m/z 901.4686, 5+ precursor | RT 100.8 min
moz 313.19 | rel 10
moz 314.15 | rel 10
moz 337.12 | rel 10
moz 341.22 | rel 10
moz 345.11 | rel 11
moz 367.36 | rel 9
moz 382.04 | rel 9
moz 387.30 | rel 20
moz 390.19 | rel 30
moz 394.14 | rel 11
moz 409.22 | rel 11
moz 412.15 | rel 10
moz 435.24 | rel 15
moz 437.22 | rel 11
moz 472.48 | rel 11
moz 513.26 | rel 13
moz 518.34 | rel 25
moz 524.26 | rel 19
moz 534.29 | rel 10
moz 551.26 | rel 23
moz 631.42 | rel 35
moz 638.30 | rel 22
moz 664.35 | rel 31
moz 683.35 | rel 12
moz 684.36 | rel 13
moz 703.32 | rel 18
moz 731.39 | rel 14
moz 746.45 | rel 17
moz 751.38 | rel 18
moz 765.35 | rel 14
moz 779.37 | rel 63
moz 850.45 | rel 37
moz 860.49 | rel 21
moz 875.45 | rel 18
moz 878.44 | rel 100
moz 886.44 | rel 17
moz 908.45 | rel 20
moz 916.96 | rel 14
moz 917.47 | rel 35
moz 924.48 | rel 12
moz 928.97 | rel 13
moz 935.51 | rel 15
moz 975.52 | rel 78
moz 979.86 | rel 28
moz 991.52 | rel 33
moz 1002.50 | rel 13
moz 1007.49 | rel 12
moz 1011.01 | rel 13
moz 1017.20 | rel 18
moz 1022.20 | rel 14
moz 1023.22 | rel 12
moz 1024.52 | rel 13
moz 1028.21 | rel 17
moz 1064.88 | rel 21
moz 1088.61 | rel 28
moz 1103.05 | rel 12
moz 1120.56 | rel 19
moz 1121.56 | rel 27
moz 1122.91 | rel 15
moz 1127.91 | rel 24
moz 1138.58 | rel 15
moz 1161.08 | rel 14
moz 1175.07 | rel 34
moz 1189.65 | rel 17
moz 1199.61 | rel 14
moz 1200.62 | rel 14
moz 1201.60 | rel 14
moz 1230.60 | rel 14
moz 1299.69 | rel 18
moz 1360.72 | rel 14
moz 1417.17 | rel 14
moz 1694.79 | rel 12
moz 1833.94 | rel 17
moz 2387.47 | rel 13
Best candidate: unknown

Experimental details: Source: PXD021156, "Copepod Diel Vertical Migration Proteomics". The sample originates from Pleuromamma xiphias. Recorded for this sample: material: whole body (single copepod); setting: open ocean, subtropical Atlantic, plankton tow. Proteolysis was carried out with trypsin. MS/MS on Q Exactive, fragmentation by HCD.